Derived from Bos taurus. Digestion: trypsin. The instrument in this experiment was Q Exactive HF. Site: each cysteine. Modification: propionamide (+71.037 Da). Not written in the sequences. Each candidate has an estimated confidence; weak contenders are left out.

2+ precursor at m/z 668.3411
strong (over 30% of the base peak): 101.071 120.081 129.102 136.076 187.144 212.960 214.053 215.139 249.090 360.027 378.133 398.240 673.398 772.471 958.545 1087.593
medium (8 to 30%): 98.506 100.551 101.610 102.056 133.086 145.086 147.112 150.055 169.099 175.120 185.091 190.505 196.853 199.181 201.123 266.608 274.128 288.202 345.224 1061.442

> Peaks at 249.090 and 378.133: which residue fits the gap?
Delta = 129.043; match: glutamate (E) (residue mass 129.043).

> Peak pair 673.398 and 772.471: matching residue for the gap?
The separation is 99.073, consistent with valine (V) at residue mass 99.068.

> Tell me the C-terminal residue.
R, that is, arginine.

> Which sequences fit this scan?
TM(ox)EWVQTVGLR (prob. 99%)

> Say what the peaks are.
101.071 [imm Q]; 102.056 [imm E]; 175.120 [y1+]; 185.091 [b2-CH4SO+]; 249.090 [b2+]; 288.202 [y2+]; 345.224 [y3+]; 378.133 [b3+]; 673.398 [y6+]; 772.471 [y7+]; 958.545 [y8+]; 1087.593 [y9+]

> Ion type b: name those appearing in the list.
b2 and b3.

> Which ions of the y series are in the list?
y1, y2, y3, y6, y7, y8 and y9.

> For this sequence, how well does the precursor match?
Calculated m/z 668.3399 implies an error of +1.8 ppm.

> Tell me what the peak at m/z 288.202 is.
It is y2+ at m/z 288.202: the last 2 residues (LR), charge 1+.